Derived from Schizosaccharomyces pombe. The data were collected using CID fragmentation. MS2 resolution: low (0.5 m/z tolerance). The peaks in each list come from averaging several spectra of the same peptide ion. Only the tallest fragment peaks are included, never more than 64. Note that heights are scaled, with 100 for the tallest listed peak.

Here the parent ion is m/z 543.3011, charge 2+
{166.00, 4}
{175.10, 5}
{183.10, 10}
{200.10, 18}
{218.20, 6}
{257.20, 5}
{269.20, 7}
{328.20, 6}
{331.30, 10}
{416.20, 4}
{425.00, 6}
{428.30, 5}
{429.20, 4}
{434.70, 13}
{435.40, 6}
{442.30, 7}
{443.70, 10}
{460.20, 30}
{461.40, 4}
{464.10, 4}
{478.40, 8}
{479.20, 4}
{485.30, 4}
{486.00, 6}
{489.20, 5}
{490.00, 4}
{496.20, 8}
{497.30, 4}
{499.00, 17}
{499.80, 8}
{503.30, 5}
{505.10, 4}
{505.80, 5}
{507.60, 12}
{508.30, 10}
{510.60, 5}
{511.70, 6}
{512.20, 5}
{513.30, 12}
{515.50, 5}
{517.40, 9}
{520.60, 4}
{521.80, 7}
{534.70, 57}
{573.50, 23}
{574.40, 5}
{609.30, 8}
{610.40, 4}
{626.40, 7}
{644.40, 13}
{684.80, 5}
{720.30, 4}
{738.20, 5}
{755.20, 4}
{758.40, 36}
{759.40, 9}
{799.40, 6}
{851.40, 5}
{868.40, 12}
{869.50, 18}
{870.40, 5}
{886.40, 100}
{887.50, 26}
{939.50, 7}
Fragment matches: y2 at 218.20; y3 at 331.30; y4 at 460.20; y5 at 573.50; y6 at 644.40; y7 at 758.40; y8 at 886.40; y8^2 at 443.70; b2 at 200.10; b3 at 328.20; b5 at 513.30; b8 at 868.40; b9 at 939.50; y8-NH3 at 869.50; y9-H2O^2 at 499.00; b2-NH3 at 183.10; b5-NH3 at 496.20; b6-NH3 at 609.30; b8-NH3 at 851.40; precursor-H2O^2 at 534.70; y4 isotope at 461.40; y5 isotope at 574.40; b6-NH3 isotope at 610.40; y7 isotope at 759.40; y8-NH3 isotope at 870.40; y8 isotope at 887.50
Best candidate: AQQNAIEIAK
Estimated probability: 99%
Modifications: none | Molecular formula: C46H80N14O16 | Calculated mass: 1084.5877 Da | Protein's organism: Schizosaccharomyces pombe | Residues the ladder does not order: A1-Q2